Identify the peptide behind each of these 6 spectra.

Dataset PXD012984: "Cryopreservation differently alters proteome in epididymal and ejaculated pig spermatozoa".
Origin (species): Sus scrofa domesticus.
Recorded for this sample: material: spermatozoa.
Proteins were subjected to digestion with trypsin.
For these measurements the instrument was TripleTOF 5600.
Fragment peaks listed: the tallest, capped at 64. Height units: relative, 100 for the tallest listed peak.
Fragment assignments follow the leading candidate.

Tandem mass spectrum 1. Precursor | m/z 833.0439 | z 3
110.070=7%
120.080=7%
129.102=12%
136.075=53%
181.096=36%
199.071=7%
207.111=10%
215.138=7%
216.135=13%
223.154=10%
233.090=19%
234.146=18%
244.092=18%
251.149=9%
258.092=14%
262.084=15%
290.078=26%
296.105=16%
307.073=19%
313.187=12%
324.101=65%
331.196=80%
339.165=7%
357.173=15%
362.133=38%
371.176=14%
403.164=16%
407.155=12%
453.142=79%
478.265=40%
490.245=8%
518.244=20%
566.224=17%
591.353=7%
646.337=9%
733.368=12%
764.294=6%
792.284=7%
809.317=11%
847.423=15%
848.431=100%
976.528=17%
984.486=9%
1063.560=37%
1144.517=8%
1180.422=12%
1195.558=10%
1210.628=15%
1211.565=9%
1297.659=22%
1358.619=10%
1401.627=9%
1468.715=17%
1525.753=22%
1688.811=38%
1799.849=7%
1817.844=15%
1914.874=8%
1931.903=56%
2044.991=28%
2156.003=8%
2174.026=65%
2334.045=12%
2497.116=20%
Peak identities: imm(F) 120.08 | y1-H2O 129.10 | imm(Y) 136.08 | y2-H2O 216.14 | y2 234.15 | int(NE) 244.09 | int(PC[Carbamidomethyl]) 258.09 | int(C[Carbamidomethyl]E-CO) 262.08 | int(C[Carbamidomethyl]E) 290.08 | a2 296.11 | y3-H2O 313.19 | b2 324.10 | y3 331.20 | int(PC[Carbamidomethyl]I) 371.18 | int(C[Carbamidomethyl]EI) 403.16 | int(NEY) 407.16 | b3 453.14 | y4 478.27 | int(PC[Carbamidomethyl]IF) 518.24 | b4 566.22 | y5 591.35 | y6-H2O 733.37 | b6-NH3 792.28 | b6 809.32 | y7 848.43 | y8 976.53 | y9 1063.56 | y10 1210.63 | y11 1297.66 | y13 1468.72 | y14 1525.75 | y15 1688.81 | y16-H2O 1799.85 | y16 1817.84 | y17-NH3 1914.87 | y17 1931.90 | y18 2044.99 | y19-H2O 2156.00 | y19 2174.03 | y20 2334.05 | parent 2497.12
Best match: YC[Carbamidomethyl]EINEYGGNSFSKPC[Carbamidomethyl]IFPSK [high, 99%]
Theoretical neutral mass: 2496.1090 Da; Error: +0.4 ppm; Share of listed intensity explained: 79%; Observed mass: 2496.110 Da

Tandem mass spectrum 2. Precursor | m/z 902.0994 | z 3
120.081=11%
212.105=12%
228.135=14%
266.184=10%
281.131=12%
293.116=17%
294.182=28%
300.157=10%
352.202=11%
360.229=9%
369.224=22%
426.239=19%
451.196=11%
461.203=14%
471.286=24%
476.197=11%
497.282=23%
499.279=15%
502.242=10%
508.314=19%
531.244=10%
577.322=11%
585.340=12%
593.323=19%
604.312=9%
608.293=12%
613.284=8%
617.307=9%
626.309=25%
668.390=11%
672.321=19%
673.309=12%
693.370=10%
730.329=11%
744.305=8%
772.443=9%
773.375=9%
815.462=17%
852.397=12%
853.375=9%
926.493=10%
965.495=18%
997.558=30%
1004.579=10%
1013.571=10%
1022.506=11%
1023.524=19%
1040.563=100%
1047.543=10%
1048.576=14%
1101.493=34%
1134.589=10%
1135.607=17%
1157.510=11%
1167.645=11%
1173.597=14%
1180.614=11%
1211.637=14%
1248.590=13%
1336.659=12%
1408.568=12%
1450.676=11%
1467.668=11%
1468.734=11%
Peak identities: b2 228.14 | y4 471.29 | y5 585.34 | b6-NH3 608.29 | y9 1013.57 | y10 1173.60 | y11 1336.66 | y12-NH3 1450.68 | y12 1467.67
Best match: NLNPSVPNLC[Carbamidomethyl]QMYC[Carbamidomethyl]SDLLNPNLK [fairly high, 90%]
Theoretical neutral mass: 2703.2819 Da; Error: -2.0 ppm; Share of listed intensity explained: 12%; Observed mass: 2703.276 Da

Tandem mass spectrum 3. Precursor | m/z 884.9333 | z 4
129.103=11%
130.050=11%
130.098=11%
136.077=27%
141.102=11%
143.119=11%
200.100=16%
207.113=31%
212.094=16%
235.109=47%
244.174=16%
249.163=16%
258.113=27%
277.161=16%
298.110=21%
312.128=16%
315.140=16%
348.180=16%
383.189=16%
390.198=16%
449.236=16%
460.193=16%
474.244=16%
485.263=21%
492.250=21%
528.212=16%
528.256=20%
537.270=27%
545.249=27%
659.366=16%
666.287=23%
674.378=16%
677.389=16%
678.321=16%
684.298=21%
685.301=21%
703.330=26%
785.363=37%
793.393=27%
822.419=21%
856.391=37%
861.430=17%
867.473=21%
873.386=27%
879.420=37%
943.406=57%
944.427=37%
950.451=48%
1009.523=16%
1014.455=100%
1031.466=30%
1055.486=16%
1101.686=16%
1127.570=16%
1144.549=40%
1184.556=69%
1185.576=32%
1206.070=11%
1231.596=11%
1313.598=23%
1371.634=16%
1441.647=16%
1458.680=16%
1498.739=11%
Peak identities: y1-H2O 129.10 | imm(Y) 136.08 | a2 207.11 | b2 235.11 | y4 390.20 | b4 449.24 | y5 537.27 | y6-H2O 666.29 | y6 684.30 | y7 785.36 | b7-NH3 822.42 | y8 856.39 | y9-CH4SO 879.42 | y9 943.41 | y10-CH4SO 950.45 | y10 1014.46 | y12 1184.56 | y13 1313.60 | y14 1441.65
Best match: AYLTNLYLSADSDKVQEAIQEGIASATM[Oxidation]FDGAK [fairly high, 90%]
Theoretical neutral mass: 3535.7028 Da; Error: +0.4 ppm; Share of listed intensity explained: 44%; Observed mass: 3535.704 Da

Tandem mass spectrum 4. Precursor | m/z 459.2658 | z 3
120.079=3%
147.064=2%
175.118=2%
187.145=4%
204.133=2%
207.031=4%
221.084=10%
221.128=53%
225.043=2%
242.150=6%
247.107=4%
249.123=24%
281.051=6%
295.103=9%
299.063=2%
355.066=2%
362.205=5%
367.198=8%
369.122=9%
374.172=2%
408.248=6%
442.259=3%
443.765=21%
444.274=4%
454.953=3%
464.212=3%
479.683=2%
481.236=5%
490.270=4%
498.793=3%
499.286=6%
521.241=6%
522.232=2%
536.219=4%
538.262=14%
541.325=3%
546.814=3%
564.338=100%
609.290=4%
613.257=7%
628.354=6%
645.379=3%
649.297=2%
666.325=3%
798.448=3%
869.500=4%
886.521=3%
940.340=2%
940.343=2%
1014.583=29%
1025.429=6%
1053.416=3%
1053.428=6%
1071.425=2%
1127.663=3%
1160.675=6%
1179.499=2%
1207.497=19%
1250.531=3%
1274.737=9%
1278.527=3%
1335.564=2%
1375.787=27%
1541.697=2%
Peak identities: imm(F) 120.08 | y1 175.12 | a2 221.13 | int(LQ) 242.15 | b2 249.12 | b3 362.21 | y8^2+ 408.25 | y4-NH3 442.26 | y9^2+ 443.77 | b4 490.27 | y10-H2O^2+ 498.79 | y10-NH3^2+ 499.29 | y5-NH3 541.33 | y11^2+ 564.34 | y6-NH3 628.35 | y6 645.38 | y8-NH3 798.45 | y9-NH3 869.50 | y9 886.52 | y10 1014.58 | y11 1127.66 | y12 1274.74 | parent 1375.79
Best match: TFLQAGLSVAGRR [high, 99%]
Theoretical neutral mass: 1374.7732 Da; Error: +1.7 ppm; Share of listed intensity explained: 63%; Observed mass: 1374.776 Da

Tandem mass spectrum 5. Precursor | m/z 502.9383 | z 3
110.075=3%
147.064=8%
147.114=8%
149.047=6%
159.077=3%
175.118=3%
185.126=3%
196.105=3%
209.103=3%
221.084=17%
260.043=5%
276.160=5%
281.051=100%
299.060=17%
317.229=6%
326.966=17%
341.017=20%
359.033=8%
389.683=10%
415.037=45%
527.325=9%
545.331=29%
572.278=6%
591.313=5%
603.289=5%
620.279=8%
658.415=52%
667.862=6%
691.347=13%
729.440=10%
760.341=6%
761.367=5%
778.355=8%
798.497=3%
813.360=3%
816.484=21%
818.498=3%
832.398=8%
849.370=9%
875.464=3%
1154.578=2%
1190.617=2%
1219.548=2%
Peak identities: y1 147.11 | b8^2+ 389.68 | y5-H2O 527.33 | y5 545.33 | b6 620.28 | y6 658.42 | y7 729.44 | b8-H2O 760.34 | b8 778.36 | y8 816.48 | y12 1190.62
Best match: TSKDSTASAIEVGLK [high, 99%]
Theoretical neutral mass: 1505.7937 Da; Error: -0.4 ppm; Share of listed intensity explained: 32%; Observed mass: 1505.793 Da

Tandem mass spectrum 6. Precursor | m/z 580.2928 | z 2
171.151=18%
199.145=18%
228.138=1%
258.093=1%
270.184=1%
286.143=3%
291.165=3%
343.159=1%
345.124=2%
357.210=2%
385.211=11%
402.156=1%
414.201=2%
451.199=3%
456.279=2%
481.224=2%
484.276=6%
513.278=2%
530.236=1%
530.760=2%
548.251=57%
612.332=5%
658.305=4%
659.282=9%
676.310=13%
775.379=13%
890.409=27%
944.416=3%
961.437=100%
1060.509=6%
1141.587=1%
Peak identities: a2 171.15 | b2 199.15 | int(PC[Carbamidomethyl]) 258.09 | b3 270.18 | int(VAD) 286.14 | y3 291.17 | int(DVQ) 343.16 | int(PC[Carbamidomethyl]S) 345.12 | b4 385.21 | int(ADVQ) 414.20 | y4 451.20 | y9^2+ 481.22 | b5 484.28 | y5-H2O 530.24 | y10^2+ 530.76 | y5 548.25 | b6 612.33 | y6-H2O 658.31 | y6-NH3 659.28 | y6 676.31 | y7 775.38 | y8 890.41 | y9-NH3 944.42 | y9 961.44 | y10 1060.51
Best match: VVADVQPC[Carbamidomethyl]SGK [high, 99%]
Theoretical neutral mass: 1158.5703 Da; Error: +0.6 ppm; Share of listed intensity explained: 97%; Observed mass: 1158.571 Da